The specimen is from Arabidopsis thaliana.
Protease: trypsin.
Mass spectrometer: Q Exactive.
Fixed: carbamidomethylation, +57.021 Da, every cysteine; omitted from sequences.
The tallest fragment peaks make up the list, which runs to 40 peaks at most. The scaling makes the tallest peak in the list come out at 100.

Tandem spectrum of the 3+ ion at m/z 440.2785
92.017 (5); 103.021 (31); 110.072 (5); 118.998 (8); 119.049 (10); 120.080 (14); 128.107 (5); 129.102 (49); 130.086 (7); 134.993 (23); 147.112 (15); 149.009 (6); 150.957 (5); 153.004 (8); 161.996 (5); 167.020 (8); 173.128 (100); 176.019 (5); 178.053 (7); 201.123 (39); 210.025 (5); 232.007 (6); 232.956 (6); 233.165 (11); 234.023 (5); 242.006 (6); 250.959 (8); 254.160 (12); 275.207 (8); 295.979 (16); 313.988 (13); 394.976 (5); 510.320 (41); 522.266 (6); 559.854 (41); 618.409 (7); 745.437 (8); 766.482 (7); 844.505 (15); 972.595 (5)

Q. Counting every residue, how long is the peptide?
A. The peptide is 12 residues long.

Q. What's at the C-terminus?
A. K, that is, lysine.

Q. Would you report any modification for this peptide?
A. None.

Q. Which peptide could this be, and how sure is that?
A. SIVPRPPPSLKK
ID confidence: 0.99
Lower-ranked matches: none

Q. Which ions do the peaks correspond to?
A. 129.10 y1-H2O; 130.09 y1-NH3; 147.11 y1; 173.13 a2; 201.12 b2; 254.16 int PR; 275.21 y2; 510.32 y9++; 559.85 y10++; 766.48 y7; 844.51 b8

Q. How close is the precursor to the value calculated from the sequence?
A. The calculated m/z is 440.2784, so the error is +0.3 ppm.

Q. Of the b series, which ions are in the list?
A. b2 and b8.